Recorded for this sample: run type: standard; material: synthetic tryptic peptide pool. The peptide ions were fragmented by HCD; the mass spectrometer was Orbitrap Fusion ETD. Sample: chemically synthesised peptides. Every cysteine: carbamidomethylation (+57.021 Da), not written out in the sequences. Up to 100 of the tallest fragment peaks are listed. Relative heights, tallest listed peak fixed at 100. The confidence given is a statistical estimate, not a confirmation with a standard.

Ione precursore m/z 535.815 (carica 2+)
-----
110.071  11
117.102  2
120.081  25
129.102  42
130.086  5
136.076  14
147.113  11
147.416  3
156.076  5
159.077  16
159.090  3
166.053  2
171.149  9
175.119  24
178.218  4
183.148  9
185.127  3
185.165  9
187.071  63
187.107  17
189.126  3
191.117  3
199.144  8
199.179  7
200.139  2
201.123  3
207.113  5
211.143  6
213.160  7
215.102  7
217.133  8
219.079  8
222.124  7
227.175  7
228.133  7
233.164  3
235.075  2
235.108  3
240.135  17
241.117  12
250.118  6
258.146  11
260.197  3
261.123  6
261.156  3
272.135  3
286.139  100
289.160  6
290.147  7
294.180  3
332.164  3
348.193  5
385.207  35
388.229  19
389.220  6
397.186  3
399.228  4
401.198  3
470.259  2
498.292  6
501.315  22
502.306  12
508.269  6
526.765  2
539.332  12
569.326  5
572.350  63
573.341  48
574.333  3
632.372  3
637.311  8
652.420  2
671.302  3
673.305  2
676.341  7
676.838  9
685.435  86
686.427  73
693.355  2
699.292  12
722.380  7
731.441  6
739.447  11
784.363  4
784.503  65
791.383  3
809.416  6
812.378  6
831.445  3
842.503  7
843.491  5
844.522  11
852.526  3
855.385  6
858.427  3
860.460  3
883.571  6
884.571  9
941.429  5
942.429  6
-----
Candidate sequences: {"DAVVIALVNR as its M+1 isotope": "85%"}
Elemental formula: C47H84N14O14
Assigned peaks: 159.077 -> a2 | 171.149 -> internal VV-CO | 175.119 -> y1 | 185.127 -> internal IA | 185.165 -> internal VI-CO | 187.071 -> b2 | 199.144 -> internal VV | 213.160 -> internal VI | 258.146 -> a3 | 272.135 -> y2-NH3 | 286.139 -> b3 | 289.160 -> y2 | 385.207 -> b4 | 388.229 -> y3 | 498.292 -> b5 | 501.315 -> y4 | 569.326 -> b6 | 572.350 -> y5 | 685.435 -> y6 | 686.427 -> y6 iso1 | 784.503 -> y7 | 883.571 -> y8 | 884.571 -> y8 iso1